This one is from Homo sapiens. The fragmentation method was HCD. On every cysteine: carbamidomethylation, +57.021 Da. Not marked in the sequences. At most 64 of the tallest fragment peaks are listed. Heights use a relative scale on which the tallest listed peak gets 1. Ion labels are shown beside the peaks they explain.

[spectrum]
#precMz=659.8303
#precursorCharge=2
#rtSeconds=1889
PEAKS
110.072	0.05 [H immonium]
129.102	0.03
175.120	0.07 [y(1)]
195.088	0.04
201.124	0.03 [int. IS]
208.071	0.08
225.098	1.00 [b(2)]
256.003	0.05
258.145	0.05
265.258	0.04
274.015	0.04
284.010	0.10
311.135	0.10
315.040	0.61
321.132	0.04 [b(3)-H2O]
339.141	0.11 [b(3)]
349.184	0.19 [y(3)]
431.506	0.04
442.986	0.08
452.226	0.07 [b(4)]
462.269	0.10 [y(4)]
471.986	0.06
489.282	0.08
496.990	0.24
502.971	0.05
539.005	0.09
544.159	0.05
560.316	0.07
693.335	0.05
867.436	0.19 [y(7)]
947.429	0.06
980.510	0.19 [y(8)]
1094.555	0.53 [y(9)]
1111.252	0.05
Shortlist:
#1 SHNLQNYISSR - 99%
Mods: none | Elemental formula: C55H87N19O19 | Precursor mass error: +2.6 ppm | Matched intensity: 55% | Measured neutral mass: 1317.646 Da